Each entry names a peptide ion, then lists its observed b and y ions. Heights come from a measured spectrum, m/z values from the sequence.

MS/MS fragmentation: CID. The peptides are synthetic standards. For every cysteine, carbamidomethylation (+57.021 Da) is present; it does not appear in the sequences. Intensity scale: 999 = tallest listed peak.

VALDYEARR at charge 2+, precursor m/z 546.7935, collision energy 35
171.113 30 b(2)
175.119 110 y(1)
266.154 10 y(4)++
284.197 10 b(3)
331.220 10 y(2)
347.685 999 y(5)++
399.224 60 b(4)
402.257 130 y(3)
405.199 60 y(6)++
461.741 150 y(7)++
497.259 110 y(8)++
531.300 50 y(4)
691.330 30 b(6)
694.363 80 y(5)
809.390 30 y(6)
918.468 110 b(8)
922.474 20 y(7)

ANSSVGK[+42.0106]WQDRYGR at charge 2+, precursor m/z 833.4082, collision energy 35
273.119 20 b(3)
360.151 20 b(4)
395.204 599 y(3)
436.717 10 b(8)++
459.220 20 b(5)
490.738 20 y(7)++
516.241 40 b(6)
551.305 999 y(4)
575.791 40 y(8)++
604.302 120 y(9)++
653.836 100 y(10)++
666.332 40 y(5)
686.347 90 b(7)
697.352 120 y(11)++
717.842 10 b(12)++
740.868 250 y(12)++
746.352 10 b(13)++
794.390 70 y(6)
797.890 80 y(13)++
872.426 50 b(8)
980.470 50 y(7)
1000.485 50 b(9)
1115.512 290 b(10)
1150.575 10 y(8)
1207.597 50 y(9)
1271.613 130 b(11)
1434.676 20 b(12)
1491.698 160 b(13)

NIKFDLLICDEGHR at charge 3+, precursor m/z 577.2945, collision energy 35
175.119 52 y(1)
228.134 73 b(2)
249.625 52 y(4)++
307.138 21 y(5)++
312.178 31 y(2)
356.229 21 b(3)
366.208 10 b(6)++
369.199 135 y(3)
387.153 323 y(6)++
422.750 62 b(7)++
443.695 364 y(7)++
479.292 83 b(8)++
498.242 166 y(4)
500.237 73 y(8)++
503.298 42 b(4)
556.779 239 y(9)++
559.307 239 b(9)++
613.269 291 y(5)
614.293 146 y(10)++
618.325 114 b(5)
681.342 52 b(11)++
687.827 489 y(11)++
709.853 21 b(12)++
731.409 312 b(6)
751.875 999 y(12)++
773.299 728 y(6)
778.382 135 b(13)++
808.417 135 y(13)++
844.493 510 b(7)
886.384 229 y(7)
957.577 187 b(8)
999.468 10 y(8)
1117.607 21 b(9)
1232.634 21 b(10)

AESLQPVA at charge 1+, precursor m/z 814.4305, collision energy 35
286.176 100 y(3)
288.119 80 b(3)
401.203 200 b(4)
414.235 130 y(4)
527.319 20 y(5)
529.262 999 b(5)
614.351 120 y(6)
626.314 120 b(6)
725.383 809 b(7)
743.393 40 y(7)

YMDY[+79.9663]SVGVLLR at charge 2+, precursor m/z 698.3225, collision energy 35
288.203 120 y(2)
295.111 80 b(2)
401.287 999 y(3)
410.138 70 b(3)
500.355 190 y(4)
551.271 100 y(9)++
557.377 859 y(5)
616.791 200 y(10)++
653.168 150 b(4)
656.445 230 y(6)
740.200 40 b(5)
743.477 220 y(7)
839.268 150 b(6)
896.290 70 b(7)
986.507 180 y(8)
995.358 400 b(8)
1101.534 949 y(9)
1108.442 120 b(9)
1221.526 110 b(10)
1232.574 20 y(10)

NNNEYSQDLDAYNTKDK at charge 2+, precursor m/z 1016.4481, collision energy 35
343.136 41 b(3)
390.235 55 y(3)
472.179 150 b(4)
491.282 123 y(4)
605.325 274 y(5)
635.242 110 b(5)
655.815 27 y(11)++
722.274 55 b(6)
768.389 246 y(6)
780.862 164 y(13)++
839.426 999 y(7)
845.384 96 y(14)++
850.333 82 b(7)
885.882 68 b(15)++
902.405 342 y(15)++
943.395 164 b(16)++
954.453 438 y(8)
959.427 274 y(16)++
965.360 370 b(8)
1067.537 643 y(9)
1078.444 41 b(9)
1182.564 424 y(10)
1193.471 287 b(10)
1264.508 55 b(11)
1310.622 150 y(11)
1397.654 630 y(12)
1427.571 68 b(12)
1541.614 27 b(13)
1560.718 383 y(13)
1642.662 41 b(14)
1689.760 68 y(14)
1770.757 41 b(15)
1803.803 27 y(15)
1885.783 41 b(16)

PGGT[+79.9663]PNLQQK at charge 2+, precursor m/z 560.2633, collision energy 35
212.103 20 b(3)
275.171 30 y(2)
393.117 210 b(4)
403.230 30 y(3)
490.170 20 b(5)
511.737 290 y(9)++
516.314 40 y(4)
604.213 20 b(6)
630.357 10 y(5)
717.297 20 b(7)
727.410 999 y(6)
845.355 20 b(8)
973.414 30 b(9)
1022.467 10 y(9)

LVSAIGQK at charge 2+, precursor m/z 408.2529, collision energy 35
213.160 300 b(2)
300.192 20 b(3)
332.193 50 y(3)
371.229 10 b(4)
445.277 30 y(4)
484.313 30 b(5)
516.314 30 y(5)
603.346 999 y(6)
702.414 30 y(7)